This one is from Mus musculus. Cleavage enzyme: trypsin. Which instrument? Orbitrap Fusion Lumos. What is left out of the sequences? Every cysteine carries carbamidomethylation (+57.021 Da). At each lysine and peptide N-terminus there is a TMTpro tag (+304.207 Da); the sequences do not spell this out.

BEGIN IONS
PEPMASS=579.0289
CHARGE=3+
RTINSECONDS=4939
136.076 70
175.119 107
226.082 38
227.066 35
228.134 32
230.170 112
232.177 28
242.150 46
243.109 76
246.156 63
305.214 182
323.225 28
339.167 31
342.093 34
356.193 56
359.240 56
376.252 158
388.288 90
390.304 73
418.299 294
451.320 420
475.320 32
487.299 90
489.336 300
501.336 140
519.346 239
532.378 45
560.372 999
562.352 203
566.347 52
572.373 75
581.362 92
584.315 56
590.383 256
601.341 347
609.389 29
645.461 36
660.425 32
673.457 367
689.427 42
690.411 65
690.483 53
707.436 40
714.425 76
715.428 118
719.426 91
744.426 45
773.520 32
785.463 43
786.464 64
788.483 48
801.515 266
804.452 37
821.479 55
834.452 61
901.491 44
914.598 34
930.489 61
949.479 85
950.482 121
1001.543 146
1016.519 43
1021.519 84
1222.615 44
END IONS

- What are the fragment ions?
  internal LN: 228.134
internal LQ: 242.150
internal NQ: 243.109
intact tag: 305.214
internal QLN: 356.193
b1+: 376.252
y1+: 451.320
b2+: 489.336
a3+: 532.378
b3+: 560.372
y2-NH3+: 562.352
a4+: 645.461
b4+: 673.457
y3-H2O+: 689.427
y3-NH3+: 690.411
y3+: 707.436
a5+: 773.520
b5+: 801.515
y4-NH3+: 804.452
y4+: 821.479
b6+: 914.598

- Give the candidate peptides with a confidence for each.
  ALALQLNQQK
Estimated confidence: 99%
Next best: nothing close
Looks chimeric with: LTAEDDALNQIAR [z=3] - y1+ 175.119, y2+ 246.156, y3+ 359.240, y4+ 487.299, b2+ 519.346, b3+ 590.383, y5+ 601.341, y6+ 714.425, b4+ 719.426, y7+ 785.463, b5+ 834.452, b6+ 949.479